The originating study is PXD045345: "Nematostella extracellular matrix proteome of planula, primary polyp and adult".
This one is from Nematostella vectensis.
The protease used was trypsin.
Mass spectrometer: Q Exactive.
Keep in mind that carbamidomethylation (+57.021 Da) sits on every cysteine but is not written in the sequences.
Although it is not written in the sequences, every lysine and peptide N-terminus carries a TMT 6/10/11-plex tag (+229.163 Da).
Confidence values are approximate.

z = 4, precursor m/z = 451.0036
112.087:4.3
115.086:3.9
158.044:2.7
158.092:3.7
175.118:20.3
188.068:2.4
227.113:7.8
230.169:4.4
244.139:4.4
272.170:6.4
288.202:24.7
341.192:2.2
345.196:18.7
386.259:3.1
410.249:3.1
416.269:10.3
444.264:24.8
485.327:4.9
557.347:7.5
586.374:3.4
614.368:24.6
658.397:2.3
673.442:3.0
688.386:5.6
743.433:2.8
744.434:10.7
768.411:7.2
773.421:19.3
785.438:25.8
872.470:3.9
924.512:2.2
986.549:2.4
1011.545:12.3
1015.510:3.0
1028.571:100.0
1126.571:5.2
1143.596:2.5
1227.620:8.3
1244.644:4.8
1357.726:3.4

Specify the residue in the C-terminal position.
Arginine, i.e. R.

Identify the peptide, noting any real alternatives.
DVLTDSRPPYRPR (confidence 99%)

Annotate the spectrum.
112.087 is imm. R-NH3, 158.092 is y1-NH3, 175.118 is y1, 230.169 is whole tag, 244.139 is SR internal, 272.170 is y2, 341.192 is SRP internal, 345.196 is b1, 416.269 is a2, 444.264 is b2, 557.347 is b3, 658.397 is b4, 688.386 is y5, 768.411 is y6-NH3, 773.421 is b5, 785.438 is y6, 924.512 is y7-NH3, 1011.545 is y8-NH3, 1028.571 is y8, 1126.571 is y9-NH3, 1143.596 is y9, 1227.620 is y10-NH3, 1244.644 is y10, 1357.726 is y11

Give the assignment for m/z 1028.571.
m/z 1028.571 corresponds to y8, i.e. the last 8 residues (SRPPYRPR), charge 1+.